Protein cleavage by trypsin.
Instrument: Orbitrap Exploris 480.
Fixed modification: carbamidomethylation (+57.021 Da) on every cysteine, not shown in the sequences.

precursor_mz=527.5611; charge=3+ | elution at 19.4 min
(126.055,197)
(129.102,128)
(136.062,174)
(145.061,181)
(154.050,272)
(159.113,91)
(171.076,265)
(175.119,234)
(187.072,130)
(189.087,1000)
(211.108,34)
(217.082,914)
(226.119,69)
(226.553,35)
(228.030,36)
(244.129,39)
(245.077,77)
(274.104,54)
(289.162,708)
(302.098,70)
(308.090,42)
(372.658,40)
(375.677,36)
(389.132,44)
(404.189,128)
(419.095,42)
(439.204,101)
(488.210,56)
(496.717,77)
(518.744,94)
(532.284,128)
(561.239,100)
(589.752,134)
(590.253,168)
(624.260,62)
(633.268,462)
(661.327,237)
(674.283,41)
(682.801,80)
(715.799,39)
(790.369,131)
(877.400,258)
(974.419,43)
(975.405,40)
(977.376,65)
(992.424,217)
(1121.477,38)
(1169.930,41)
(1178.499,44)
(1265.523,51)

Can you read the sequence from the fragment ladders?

The precursor's neutral mass is 1579.661 Da, given m/z 527.5611 and charge 3+.

Stepping through the y ions from the C-terminus, beginning from water plus a proton (19.018):
y1 175.119: +156.101 = R
y2 289.162: +114.043 = N
y3 404.189: +115.027 = D
y4 532.284: +128.095 = K
y5 661.327: +129.043 = E
y6 790.369: +129.042 = E
y7 877.400: +87.031 = S
y8 992.424: +115.024 = D
y9 1121.477: +129.053 = E
y10 1178.499: +57.022 = G
y11 1265.523: +87.024 = S
What is left from the last y ion to MH+: 315.15 = an unresolved gap

What the steps support is <315.15>SGEDSEEKDNR; they leave the rest open.

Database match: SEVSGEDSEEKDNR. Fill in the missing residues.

SEV weighs 315.143, for the gap of 315.15.
Total: 1579.660 Da calculated, 1579.661 Da from the precursor.

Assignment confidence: very high
Labelled peaks: 145.061 internal SG | 175.119 y(1) | 187.072 internal GE | 189.087 a(2) | 217.082 b(2) | 244.129 internal KD | 245.077 internal ED | 274.104 internal SGE | 289.162 y(2) | 302.098 internal GED | 389.132 internal SGED | 404.189 y(3) | 439.204 y(7)²⁺ | 496.717 y(8)²⁺ | 532.284 y(4) | 561.239 y(9)²⁺ | 589.752 y(10)²⁺ | 590.253 y(10)²⁺ iso1 | 624.260 y(11)-H2O²⁺ | 633.268 y(11)²⁺ | 661.327 y(5) | 674.283 y(12)-NH3²⁺ | 682.801 y(12)²⁺ | 790.369 y(6) | 877.400 y(7) | 974.419 y(8)-H2O | 975.405 y(8)-NH3 | 992.424 y(8) | 1121.477 y(9) | 1178.499 y(10) | 1265.523 y(11)